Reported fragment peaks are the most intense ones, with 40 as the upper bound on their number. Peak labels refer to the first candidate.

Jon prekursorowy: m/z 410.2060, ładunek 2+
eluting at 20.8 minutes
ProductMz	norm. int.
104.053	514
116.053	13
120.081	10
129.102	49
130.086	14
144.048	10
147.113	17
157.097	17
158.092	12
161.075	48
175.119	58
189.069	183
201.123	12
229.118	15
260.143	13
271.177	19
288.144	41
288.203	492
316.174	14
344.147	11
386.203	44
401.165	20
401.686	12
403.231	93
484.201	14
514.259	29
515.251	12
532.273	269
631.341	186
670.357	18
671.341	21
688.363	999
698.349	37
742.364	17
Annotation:
104.05: imm M
129.10: internal GV-CO
157.10: internal GV
158.09: y1-NH3+
161.08: a2+
175.12: y1+
189.07: b2+
201.12: internal VE-CO
229.12: internal VE
260.14: a3+
271.18: y2-NH3+
288.20: y2+
316.17: y5++
344.15: internal VED
386.20: y3-NH3+
401.17: internal GVED
403.23: y3+
514.26: y4-H2O+
515.25: y4-NH3+
532.27: y4+
631.34: y5+
670.36: y6-H2O+
671.34: y6-NH3+
688.36: y6+
Peptide: MGVEDLR
Probability correct: 0.99
Other candidates: none
Modifications: none; Elemental formula: C33H58N10O12S; Error: +2.2 ppm; Bond coverage: 6 of 6; Source protein: DNA gyrase subunit A (gyrA, F0RHG5); Organism: Cellulophaga lytica; Measured neutral mass: 818.397 Da

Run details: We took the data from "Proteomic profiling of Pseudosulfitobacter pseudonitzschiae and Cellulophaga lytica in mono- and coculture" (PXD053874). Species in the dataset: Cellulophaga lytica and Pseudosulfitobacter pseudonitzschiae. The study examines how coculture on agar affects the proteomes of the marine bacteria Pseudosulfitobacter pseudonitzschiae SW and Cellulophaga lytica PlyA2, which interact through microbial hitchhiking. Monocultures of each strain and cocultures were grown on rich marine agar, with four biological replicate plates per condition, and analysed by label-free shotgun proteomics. Conditions of this sample: material: cells from agar colonies; medium: RMAR agar (1.2% agar). The protease used was trypsin. MS instrument: Orbitrap Exploris 480 | fragmentation: HCD.